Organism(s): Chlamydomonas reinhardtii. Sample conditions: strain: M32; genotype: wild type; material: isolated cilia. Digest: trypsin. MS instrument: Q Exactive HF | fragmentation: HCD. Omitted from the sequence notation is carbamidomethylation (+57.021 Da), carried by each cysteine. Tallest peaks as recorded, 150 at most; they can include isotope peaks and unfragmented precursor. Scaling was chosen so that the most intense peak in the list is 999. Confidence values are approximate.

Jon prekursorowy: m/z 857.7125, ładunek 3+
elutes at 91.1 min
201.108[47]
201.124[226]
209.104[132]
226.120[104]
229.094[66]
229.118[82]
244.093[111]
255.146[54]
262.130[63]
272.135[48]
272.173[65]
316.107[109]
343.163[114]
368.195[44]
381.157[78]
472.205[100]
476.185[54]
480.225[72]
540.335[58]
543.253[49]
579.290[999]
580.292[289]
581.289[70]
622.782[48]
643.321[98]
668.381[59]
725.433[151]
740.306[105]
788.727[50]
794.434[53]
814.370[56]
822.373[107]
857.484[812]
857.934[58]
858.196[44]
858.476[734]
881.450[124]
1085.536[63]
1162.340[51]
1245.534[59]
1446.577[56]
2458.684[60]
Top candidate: DINEMHAAATAAMGGGGGHGADPYGSR, highly likely, 90%
Elemental formula: C104H159N35O38S2
Error: +5.1 ppm
Explained intensity: 42%
Neutral mass: 2570.116 Da
Annotated peaks: 201.124 = a2; 209.104 = internal HA; 229.094 = internal GGGG; 229.118 = b2; 244.093 = internal NE; 343.163 = b3; 472.205 = b4; 480.225 = y9(2+); 579.290 = y5; 580.292 = y5 M+1; 622.782 = y14(2+); 740.306 = b6; 822.373 = y8